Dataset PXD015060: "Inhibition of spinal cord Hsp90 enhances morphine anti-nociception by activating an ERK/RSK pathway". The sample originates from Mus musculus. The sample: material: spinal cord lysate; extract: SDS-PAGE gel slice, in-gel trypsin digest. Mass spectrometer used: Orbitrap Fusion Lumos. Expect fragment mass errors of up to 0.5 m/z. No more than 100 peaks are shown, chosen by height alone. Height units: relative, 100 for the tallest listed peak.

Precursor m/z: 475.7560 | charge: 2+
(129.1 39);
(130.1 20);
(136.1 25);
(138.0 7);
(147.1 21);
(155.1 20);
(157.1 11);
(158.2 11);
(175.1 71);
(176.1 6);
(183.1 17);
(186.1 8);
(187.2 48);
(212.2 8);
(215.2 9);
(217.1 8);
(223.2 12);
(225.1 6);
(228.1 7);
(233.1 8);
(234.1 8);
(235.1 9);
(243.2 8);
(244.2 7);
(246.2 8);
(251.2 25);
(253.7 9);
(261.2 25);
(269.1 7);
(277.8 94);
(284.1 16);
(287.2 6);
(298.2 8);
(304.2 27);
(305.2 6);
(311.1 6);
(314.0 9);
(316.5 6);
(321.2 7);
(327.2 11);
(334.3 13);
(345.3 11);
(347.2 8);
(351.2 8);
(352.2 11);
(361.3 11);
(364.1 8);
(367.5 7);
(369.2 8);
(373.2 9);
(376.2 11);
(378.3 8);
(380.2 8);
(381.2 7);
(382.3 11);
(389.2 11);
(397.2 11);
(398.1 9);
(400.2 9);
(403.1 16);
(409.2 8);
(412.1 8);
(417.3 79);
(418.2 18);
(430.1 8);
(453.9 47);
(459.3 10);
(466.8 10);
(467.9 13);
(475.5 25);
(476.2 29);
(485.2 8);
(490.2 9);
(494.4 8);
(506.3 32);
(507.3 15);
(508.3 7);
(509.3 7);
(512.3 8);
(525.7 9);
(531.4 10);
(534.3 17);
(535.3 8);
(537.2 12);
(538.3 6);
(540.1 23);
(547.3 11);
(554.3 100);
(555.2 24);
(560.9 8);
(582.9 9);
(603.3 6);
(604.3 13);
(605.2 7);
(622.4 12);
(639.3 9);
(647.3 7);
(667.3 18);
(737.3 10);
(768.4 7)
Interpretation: [-17.0265]-QATLHLER - 0.99
Chemical formula: C41H67N13O13 | Calculated monoisotopic mass: 949.4981 Da | Mass error: -0.7 ppm | Matched intensity: 38% | Bond coverage: 6 of 7 | Species: Mus musculus | Precursor neutral mass: 949.497 Da
Identified fragments: 155.1 -> a2, 157.1 -> y1-H2O, 175.1 -> y1, 183.1 -> b2, 277.8 -> y4++, 284.1 -> b3, 287.2 -> y2-NH3, 304.2 -> y2, 380.2 -> b4-NH3, 397.2 -> b4, 400.2 -> y3-NH3, 417.3 -> y3, 418.2 -> y3 iso1, 466.8 -> p-H2O++, 534.3 -> b5, 537.2 -> y4-NH3, 554.3 -> y4, 555.2 -> y4 iso1, 647.3 -> b6, 667.3 -> y5, 768.4 -> y6